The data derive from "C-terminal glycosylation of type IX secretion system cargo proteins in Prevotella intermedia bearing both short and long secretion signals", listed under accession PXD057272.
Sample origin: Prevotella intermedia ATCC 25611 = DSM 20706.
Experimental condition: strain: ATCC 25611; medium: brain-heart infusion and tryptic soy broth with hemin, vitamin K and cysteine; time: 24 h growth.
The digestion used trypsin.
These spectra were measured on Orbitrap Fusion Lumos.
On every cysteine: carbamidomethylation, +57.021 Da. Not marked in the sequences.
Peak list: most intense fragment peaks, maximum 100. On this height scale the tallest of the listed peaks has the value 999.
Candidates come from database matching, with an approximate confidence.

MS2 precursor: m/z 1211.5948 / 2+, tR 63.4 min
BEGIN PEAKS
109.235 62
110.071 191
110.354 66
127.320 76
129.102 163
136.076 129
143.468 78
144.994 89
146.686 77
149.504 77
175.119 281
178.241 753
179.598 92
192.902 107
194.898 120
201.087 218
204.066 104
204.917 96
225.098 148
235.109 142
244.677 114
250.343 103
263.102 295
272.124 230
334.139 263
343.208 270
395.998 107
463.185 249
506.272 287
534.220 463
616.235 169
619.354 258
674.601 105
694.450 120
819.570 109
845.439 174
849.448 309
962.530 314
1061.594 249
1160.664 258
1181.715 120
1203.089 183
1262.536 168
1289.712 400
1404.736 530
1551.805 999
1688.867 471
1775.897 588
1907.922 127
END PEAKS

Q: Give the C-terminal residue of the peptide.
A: That is arginine (R).

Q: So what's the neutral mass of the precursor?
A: From (m/z − 1.00728) × 2 we get 2421.175 Da.

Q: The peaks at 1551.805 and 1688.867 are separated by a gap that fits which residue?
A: Gap: 137.062 | Match: histidine (H) | Residue mass: 137.059

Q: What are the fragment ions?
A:
1551.805 → y13
1775.897 → y15
1404.736 → y12
1688.867 → y14
534.220 → b5
1289.712 → y11
962.530 → y8
849.448 → y7
263.102 → b2
506.272 → y4
175.119 → y1
343.208 → y3
334.139 → b3
619.354 → y5
1160.664 → y10
463.185 → b4
1061.594 → y9
272.124 → int. AEA
201.087 → int. AE
110.071 → Imm-H
1203.089 → p-NH3++
1262.536 → b11
225.098 → int. SH
235.109 → a2
136.076 → Imm-Y

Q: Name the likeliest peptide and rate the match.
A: DFAEALSHFDEVVLTEIYPAR (confidence 99%)

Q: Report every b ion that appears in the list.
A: b2, b3, b4, b5 and b11.

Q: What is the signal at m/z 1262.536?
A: The ion at m/z 1262.536 is b11, corresponding to the first 11 residues (DFAEALSHFDE), charge 1+.

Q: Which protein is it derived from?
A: UDP-N-acetylmuramate--L-alanine ligase (murC, A0A2A6EFV3), residues 374 to 394; the same sequence is also encoded elsewhere (other genes: 9).